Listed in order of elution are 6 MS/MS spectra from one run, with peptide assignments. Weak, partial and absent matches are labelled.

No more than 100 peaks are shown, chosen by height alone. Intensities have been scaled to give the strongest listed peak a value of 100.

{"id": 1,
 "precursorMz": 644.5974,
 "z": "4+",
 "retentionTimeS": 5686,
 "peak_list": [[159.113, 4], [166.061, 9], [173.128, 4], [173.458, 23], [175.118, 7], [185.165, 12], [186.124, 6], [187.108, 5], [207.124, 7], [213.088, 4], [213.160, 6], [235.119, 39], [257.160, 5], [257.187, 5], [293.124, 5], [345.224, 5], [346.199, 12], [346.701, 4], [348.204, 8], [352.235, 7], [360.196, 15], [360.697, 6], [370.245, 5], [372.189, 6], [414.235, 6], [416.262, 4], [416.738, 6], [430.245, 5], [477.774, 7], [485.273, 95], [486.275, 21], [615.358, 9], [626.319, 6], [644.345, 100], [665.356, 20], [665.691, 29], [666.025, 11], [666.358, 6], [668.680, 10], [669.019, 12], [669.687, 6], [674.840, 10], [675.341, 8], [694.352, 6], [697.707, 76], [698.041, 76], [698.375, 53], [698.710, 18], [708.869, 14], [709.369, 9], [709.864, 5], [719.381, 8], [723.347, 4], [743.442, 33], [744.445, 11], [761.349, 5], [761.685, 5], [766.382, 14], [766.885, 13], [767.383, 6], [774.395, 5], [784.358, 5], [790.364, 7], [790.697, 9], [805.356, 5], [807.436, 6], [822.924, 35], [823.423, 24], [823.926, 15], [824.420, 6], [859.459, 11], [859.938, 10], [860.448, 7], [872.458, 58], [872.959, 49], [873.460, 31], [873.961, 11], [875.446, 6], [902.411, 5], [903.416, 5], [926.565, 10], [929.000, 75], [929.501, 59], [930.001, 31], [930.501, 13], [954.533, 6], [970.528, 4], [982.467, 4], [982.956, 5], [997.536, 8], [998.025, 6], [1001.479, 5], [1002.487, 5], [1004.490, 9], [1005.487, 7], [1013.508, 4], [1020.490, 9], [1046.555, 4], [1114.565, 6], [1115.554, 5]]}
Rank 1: AGKLDPHLVLDQLRC[+58.0055]N[+0.9840]GVLEGIR
Reliability: high, 85%
Peak labels:
175.12,y1 +R
345.22,y3 +GI
743.44,y7
708.87,y12 2+
766.38,y13 2+ +D
822.92,y14 2+ +L
872.46,y15 2+ +V
929.00,y16 2+ +L
997.54,y17 2+ +H
665.36,y17 3+
697.71,y18 3+ +P
257.16,b3 +AGK
370.25,b4 +L
485.27,b5 +D
719.38,b7 +PH
360.20,b7 2+
416.74,b8 2+ +L
859.46,b15 2+
1001.48,y9-H2O
352.24,b4-H2O
185.17,int(LV-CO)
186.12,int(GK)
207.12,int(PH-CO)
213.09,int(DP)
213.16,int(LV)
235.12,int(PH)
348.20,int(PHL)
414.24,int(GKLD)
360.70,b7 2+ M+1
486.28,b5 M+1
665.69,y17 3+ M+1
666.03,y17 3+ M+2
666.36,y17 3+ M+3
698.04,y18 3+ M+1
698.38,y18 3+ M+2
698.71,y18 3+ M+3
709.37,y12 2+ M+1
709.86,y12 2+ M+2
744.45,y7 M+1
766.89,y13 2+ M+1
767.38,y13 2+ M+2
823.42,y14 2+ M+1
823.93,y14 2+ M+2
824.42,y14 2+ M+3
872.96,y15 2+ M+1
873.46,y15 2+ M+2
873.96,y15 2+ M+3
929.50,y16 2+ M+1
930.00,y16 2+ M+2
930.50,y16 2+ M+3
998.03,y17 2+ M+1
1002.49,y9-H2O M+1

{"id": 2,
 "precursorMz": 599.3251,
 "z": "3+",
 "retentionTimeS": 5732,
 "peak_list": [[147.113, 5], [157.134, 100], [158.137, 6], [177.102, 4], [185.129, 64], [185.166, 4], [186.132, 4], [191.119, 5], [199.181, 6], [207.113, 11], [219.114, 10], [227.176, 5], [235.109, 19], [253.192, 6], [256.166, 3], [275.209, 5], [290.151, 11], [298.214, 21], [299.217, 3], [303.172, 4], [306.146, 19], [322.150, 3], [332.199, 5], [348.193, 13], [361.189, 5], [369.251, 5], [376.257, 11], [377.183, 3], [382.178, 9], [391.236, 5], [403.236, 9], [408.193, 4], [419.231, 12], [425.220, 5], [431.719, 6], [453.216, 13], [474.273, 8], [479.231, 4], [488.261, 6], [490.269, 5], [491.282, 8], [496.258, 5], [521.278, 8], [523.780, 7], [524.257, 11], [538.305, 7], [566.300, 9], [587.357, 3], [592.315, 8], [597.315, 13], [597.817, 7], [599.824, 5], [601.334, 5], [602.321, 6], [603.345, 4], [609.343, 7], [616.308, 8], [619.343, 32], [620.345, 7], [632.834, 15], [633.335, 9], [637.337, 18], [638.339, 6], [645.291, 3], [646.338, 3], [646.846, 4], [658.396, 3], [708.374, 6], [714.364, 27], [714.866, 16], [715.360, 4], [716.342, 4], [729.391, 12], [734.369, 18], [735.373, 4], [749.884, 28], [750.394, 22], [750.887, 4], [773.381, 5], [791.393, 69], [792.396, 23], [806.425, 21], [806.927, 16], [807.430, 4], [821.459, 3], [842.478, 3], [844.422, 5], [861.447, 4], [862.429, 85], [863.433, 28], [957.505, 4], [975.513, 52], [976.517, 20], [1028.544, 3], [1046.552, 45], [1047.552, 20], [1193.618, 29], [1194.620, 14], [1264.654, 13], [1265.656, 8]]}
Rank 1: ALLAYAFALAGN[Deamidated]QDTKK
Reliability: very high, 99%
Elemental formula: C82H130N20O25 | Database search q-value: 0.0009
Peak labels:
147.11,y1 +K
275.21,y2 +K
376.26,y3 +T
491.28,y4 +D
619.34,y5 +Q
734.37,y6 +N[Deamidated]
791.39,y7 +G
862.43,y8 +A
431.72,y8 2+
975.51,y9 +L
488.26,y9 2+
1046.55,y10 +A
523.78,y10 2+
1193.62,y11 +F
597.32,y11 2+
1264.65,y12 +A
632.83,y12 2+
714.36,y13 2+ +Y
749.88,y14 2+ +A
806.43,y15 2+ +L
185.13,b2 +AL
298.21,b3 +L
369.25,b4 +A
821.46,b8
601.33,y5-H2O
602.32,y5-NH3
773.38,y7-H2O
844.42,y8-H2O
957.51,y9-H2O
1028.54,y10-H2O
157.13,a2
191.12,int(AF-CO)
199.18,int(LL-CO)
207.11,int(AY-CO)
219.11,int(AF)
227.18,int(LL)
235.11,int(AY)
256.17,int(ALA)
290.15,int(AFA)
306.15,int(AYA)
332.20,int(FAL)
348.19,int(LAY)
382.18,int(YAF)
403.24,int(AFAL)
419.23,int(LAYA)
453.22,int(AYAF)
158.14,a2 M+1
186.13,b2 M+1
299.22,b3 M+1
597.82,y11 2+ M+1
620.35,y5 M+1
633.34,y12 2+ M+1
714.87,y13 2+ M+1
715.36,y13 2+ M+2
735.37,y6 M+1
750.39,y14 2+ M+1
750.89,y14 2+ M+2
792.40,y7 M+1
806.93,y15 2+ M+1
807.43,y15 2+ M+2
863.43,y8 M+1
976.52,y9 M+1
1047.55,y10 M+1
1194.62,y11 M+1
1265.66,y12 M+1

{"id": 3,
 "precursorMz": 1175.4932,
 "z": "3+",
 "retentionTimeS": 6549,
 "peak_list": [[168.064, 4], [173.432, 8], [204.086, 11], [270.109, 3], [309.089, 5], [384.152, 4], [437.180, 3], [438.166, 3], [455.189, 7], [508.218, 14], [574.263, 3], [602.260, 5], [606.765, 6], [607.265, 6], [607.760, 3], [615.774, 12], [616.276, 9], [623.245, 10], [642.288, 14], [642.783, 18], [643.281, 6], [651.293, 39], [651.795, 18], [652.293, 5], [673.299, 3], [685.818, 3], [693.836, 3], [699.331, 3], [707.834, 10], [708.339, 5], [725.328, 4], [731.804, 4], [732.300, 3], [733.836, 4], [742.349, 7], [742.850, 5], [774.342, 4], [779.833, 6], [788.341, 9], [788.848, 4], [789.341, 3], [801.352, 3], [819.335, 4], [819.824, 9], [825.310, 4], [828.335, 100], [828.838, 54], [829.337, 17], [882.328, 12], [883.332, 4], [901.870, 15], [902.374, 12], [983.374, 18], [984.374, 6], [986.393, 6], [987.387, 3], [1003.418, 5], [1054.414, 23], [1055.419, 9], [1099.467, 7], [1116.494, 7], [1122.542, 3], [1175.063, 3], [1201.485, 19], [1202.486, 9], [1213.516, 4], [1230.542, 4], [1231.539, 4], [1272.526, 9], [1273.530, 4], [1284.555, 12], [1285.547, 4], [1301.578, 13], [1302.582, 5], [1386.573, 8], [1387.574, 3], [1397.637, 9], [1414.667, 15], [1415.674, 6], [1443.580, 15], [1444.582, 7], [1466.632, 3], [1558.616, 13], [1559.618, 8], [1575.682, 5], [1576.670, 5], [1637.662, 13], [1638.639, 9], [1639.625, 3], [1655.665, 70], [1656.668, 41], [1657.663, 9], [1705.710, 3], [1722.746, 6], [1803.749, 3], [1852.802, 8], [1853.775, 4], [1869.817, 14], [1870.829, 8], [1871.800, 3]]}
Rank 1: QTFTGHESDINAIC[+58.0055]FFPN[+0.9840]GNAFATGSDDATC[+58.0055]R
Reliability: low, 40%
Peak labels:
437.18,y3 +TC[+58.0055]R
508.22,y4 +A
623.25,y5 +D
825.31,y7 +SD
882.33,y8 +G
983.37,y9 +T
1054.41,y10 +A
1201.49,y11 +F
1272.53,y12 +A
1386.57,y13 +N
1443.58,y14 +G
1558.62,y15 +N[+0.9840]
1655.67,y16 +P
828.34,y16 2+
901.87,y17 2+ +F
801.35,b7
1003.42,b9 +SD
1116.49,b10 +I
1230.54,b11 +N
615.77,b11 2+
1301.58,b12 +A
651.29,b12 2+
1414.67,b13 +I
707.83,b13 2+
1575.68,b14 +C[+58.0055]
788.34,b14 2+
1722.75,b15 +F
1869.82,b16 +F
1637.66,y16-H2O
1638.64,y16-NH3
819.34,y16-H2O 2+
819.82,y16-NH3 2+
986.39,b9-NH3
1099.47,b10-NH3
1213.52,b11-NH3
606.77,b11-H2O 2+
607.27,b11-NH3 2+
1284.56,b12-NH3
642.29,b12-H2O 2+
642.78,b12-NH3 2+
1397.64,b13-NH3
699.33,b13-NH3 2+
1705.71,b15-NH3
1852.80,b16-NH3
270.11,int(PN[+0.9840]G)
309.09,int(C[+58.0055]F)
384.15,int(PN[+0.9840]GN)
455.19,int(PN[+0.9840]GNA)
602.26,int(PN[+0.9840]GNAF)
607.76,b11-NH3 2+ M+1
616.28,b11 2+ M+1
643.28,b12-NH3 2+ M+1
651.80,b12 2+ M+1
652.29,b12 2+ M+2
708.34,b13 2+ M+1
788.85,b14 2+ M+1
789.34,b14 2+ M+2
828.84,y16 2+ M+1
829.34,y16 2+ M+2
883.33,y8 M+1
902.37,y17 2+ M+1
984.37,y9 M+1
987.39,b9-NH3 M+1
1055.42,y10 M+1
1202.49,y11 M+1
1231.54,b11 M+1
1273.53,y12 M+1
1285.55,b12-NH3 M+1
1302.58,b12 M+1
1387.57,y13 M+1
1415.67,b13 M+1
1444.58,y14 M+1
1559.62,y15 M+1
1576.67,b14 M+1
1639.63,y16-NH3 M+1
1656.67,y16 M+1
1657.66,y16 M+2
1853.78,b16-NH3 M+1
1870.83,b16 M+1

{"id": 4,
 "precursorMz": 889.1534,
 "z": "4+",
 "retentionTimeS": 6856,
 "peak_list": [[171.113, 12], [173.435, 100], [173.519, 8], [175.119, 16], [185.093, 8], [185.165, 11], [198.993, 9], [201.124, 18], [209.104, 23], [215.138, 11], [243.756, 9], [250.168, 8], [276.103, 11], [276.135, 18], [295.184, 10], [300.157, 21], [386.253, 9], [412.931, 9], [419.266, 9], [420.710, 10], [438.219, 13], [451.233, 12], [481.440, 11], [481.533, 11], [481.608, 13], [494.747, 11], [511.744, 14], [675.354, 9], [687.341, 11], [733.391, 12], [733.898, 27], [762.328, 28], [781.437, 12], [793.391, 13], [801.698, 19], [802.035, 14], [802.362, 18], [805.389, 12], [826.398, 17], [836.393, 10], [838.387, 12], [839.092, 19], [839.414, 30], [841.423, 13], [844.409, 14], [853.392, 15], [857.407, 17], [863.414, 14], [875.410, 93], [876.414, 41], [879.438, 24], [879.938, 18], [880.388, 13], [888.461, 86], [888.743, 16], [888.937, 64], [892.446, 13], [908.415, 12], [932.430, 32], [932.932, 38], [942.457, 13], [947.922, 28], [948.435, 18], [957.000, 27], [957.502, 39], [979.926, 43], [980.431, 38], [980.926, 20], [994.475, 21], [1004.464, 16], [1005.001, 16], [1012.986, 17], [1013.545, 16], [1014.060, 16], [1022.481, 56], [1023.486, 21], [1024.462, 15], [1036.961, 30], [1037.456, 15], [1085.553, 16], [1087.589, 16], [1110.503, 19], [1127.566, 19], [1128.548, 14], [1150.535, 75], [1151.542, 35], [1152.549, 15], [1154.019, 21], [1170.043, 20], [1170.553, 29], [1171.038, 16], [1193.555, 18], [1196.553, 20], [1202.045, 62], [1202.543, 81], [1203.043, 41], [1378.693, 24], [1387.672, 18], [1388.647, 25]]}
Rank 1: FRC[+58.0055]PEALFQPSFLGMESC[+58.0055]GIHETTFNSIM[+15.9949]K as its M+1 isotope
Reliability: low, 55%
Runners-up: FRC[+58.0055]PEALFQPSFLGM[+15.9949]ESC[+58.0055]GIHETTFN[+0.9840]SIMK (very low, 5%)
Peak labels for the first candidate:
979.93,y17 2+
1202.05,y21 2+
801.70,y21 3+
762.33,b6
875.41,b7 +L
438.22,b7 2+
1022.48,b8 +F
511.74,b8 2+
1150.54,b9 +Q
826.40,b14 2+
276.14,y2-H2O
839.41,y7-NH3
1170.04,y21-CH4SO 2+
857.41,b7-H2O
1004.46,b8-H2O
947.92,b16-NH3 2+
994.48,a8
802.04,y21 3+ M+1
802.36,y21 3+ M+2
876.41,b7 M+1
948.44,b16-NH3 2+ M+1
980.43,y17 2+ M+1
980.93,y17 2+ M+2
1023.49,b8 M+1
1151.54,b9 M+1
1152.55,b9 M+2
1170.55,y21-CH4SO 2+ M+1
1171.04,y21-CH4SO 2+ M+2
1202.54,y21 2+ M+1
1203.04,y21 2+ M+2

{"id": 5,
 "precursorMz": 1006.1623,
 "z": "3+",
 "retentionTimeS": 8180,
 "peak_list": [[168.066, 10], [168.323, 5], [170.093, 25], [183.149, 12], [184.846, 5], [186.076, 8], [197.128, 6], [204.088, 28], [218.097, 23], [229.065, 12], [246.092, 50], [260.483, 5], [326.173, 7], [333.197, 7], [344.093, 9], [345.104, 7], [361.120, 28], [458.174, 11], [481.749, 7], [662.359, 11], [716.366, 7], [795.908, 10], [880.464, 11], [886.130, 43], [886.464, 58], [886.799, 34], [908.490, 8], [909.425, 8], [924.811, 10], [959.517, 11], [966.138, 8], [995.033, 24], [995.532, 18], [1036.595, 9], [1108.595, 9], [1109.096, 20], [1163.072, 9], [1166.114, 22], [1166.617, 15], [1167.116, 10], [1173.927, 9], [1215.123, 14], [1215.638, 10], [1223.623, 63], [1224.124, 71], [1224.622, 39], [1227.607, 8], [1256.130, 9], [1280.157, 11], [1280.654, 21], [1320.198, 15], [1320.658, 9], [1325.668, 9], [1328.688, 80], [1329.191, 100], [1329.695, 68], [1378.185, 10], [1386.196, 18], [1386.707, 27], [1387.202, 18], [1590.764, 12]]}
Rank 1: NMDPLN[Deamidated]DNIATLLHQSSDKFVSELWK
Reliability: high, 90%
Runners-up: NMDPLNDN[Deamidated]IATLLHQSSDKFVSELWK (very low, 10%)
Elemental formula: C133H206N34O44S
Peak labels for the first candidate:
333.20,y2 +WK
662.36,y5 +SEL
908.49,y7 +FV
1036.60,y8 +K
1325.67,y11 +SSD
1590.76,y13 +HQ
795.91,y13 2+
959.52,y16 2+ +TLL
995.03,y17 2+ +A
1108.60,y19 2+ +NI
1166.11,y20 2+ +D
1223.62,y21 2+ +N[Deamidated]
1280.16,y22 2+ +L
1328.69,y23 2+ +P
886.13,y23 3+
1386.20,y24 2+ +D
246.09,b2 +NM
361.12,b3 +D
458.17,b4 +P
1215.12,y21-NH3 2+
1320.20,y23-NH3 2+
229.07,b2-NH3
344.09,b3-NH3
218.10,a2
326.17,int(DPL)
345.10,int(N[Deamidated]DN)
886.46,y23 3+ M+1
886.80,y23 3+ M+2
995.53,y17 2+ M+1
1109.10,y19 2+ M+1
1166.62,y20 2+ M+1
1167.12,y20 2+ M+2
1215.64,y21-NH3 2+ M+1
1224.12,y21 2+ M+1
1224.62,y21 2+ M+2
1280.65,y22 2+ M+1
1329.19,y23 2+ M+1
1329.70,y23 2+ M+2
1386.71,y24 2+ M+1
1387.20,y24 2+ M+2

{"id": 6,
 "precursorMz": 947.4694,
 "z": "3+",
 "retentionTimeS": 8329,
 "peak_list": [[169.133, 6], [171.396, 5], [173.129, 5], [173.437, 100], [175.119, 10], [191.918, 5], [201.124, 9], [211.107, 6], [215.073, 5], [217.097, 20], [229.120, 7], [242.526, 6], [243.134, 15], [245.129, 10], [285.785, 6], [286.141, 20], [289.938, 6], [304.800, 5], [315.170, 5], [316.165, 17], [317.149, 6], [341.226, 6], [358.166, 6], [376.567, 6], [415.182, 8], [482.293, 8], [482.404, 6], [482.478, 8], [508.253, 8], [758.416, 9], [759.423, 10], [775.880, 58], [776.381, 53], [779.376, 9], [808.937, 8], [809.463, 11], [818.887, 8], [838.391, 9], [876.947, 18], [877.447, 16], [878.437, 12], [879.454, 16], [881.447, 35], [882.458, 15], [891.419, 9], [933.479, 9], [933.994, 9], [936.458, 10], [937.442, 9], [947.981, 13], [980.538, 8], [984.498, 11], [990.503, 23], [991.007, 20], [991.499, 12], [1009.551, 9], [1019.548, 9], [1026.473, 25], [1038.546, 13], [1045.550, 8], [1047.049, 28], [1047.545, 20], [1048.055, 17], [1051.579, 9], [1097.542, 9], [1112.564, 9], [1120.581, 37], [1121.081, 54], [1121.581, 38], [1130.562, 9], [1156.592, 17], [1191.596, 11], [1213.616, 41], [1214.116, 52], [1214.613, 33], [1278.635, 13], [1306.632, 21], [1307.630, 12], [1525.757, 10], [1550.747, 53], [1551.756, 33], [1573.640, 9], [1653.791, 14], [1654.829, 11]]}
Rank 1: GDLEN[+0.9840]AFLNLVQC[+58.0055]IQNKPLYFADR
Reliability: high, 85%
Peak labels:
175.12,y1 +R
508.25,y4 +FAD
881.45,y7 +PLY
1009.55,y8 +K
1525.76,y12
1653.79,y13 +Q
876.95,y14 2+ +V
933.48,y15 2+ +L
990.50,y16 2+ +N
1047.05,y17 2+ +L
1120.58,y18 2+ +F
1213.62,y20 2+ +N[+0.9840]A
286.14,b3 +GDL
415.18,b4 +E
818.89,y13-NH3 2+
1038.55,y17-NH3 2+
358.17,int(DLE)
877.45,y14 2+ M+1
882.46,y7 M+1
933.99,y15 2+ M+1
991.01,y16 2+ M+1
991.50,y16 2+ M+2
1047.55,y17 2+ M+1
1048.06,y17 2+ M+2
1121.08,y18 2+ M+1
1121.58,y18 2+ M+2
1214.12,y20 2+ M+1
1214.61,y20 2+ M+2

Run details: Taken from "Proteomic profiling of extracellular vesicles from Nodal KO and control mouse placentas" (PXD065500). The sample is from Mus musculus. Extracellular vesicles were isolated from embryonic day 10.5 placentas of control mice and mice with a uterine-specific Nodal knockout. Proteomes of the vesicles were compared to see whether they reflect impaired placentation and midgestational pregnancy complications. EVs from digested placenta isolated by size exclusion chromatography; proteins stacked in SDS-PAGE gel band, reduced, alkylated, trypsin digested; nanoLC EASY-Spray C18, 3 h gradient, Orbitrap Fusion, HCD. Sample conditions: material: placental extracellular vesicles; time: embryonic day 10.5; extract: size exclusion chromatography EVs, gel band. For digestion, trypsin was used. Measured on Orbitrap Fusion.